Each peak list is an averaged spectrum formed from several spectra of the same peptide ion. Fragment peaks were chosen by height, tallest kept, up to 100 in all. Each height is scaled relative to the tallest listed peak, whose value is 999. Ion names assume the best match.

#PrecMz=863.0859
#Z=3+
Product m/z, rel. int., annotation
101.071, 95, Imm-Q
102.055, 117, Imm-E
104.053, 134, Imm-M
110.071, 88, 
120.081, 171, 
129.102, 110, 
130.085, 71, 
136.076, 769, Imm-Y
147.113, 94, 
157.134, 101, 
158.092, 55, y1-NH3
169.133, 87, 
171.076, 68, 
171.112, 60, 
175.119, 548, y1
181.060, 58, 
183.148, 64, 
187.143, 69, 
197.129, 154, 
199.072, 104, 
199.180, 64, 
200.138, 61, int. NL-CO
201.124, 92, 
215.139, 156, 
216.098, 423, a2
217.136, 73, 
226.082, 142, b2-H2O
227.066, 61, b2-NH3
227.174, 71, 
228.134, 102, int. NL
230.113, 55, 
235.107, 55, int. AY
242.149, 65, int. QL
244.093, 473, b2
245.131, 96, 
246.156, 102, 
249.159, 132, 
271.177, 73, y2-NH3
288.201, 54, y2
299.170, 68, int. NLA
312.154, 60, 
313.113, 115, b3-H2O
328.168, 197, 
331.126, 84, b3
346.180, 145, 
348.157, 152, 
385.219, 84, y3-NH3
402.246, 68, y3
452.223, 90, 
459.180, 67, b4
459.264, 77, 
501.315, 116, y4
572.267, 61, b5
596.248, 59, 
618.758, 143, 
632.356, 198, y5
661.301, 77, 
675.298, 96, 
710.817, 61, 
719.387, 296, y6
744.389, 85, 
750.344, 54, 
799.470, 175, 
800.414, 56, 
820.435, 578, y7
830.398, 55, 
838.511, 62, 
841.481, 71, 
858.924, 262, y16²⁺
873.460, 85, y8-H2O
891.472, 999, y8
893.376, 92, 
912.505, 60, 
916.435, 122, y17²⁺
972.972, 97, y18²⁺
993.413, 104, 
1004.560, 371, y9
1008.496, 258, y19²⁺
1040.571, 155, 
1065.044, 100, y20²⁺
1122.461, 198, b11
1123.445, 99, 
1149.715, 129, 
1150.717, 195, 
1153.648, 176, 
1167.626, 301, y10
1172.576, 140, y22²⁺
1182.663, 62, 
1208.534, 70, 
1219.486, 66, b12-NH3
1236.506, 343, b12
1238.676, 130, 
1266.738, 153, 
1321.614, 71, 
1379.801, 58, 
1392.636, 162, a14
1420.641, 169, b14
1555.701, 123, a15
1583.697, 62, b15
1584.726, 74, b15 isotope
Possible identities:
  NESQLALDGGDNLAYIATSMVNLR plus a sodium ion in place of a proton (+21.982 Da), site not determined (near certain)
Source protein: Peptide chain release factor RF3 (prfC, P0A7I4)
Organism: Escherichia coli

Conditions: The analysed material came from Escherichia coli. The method of fragmentation was HCD.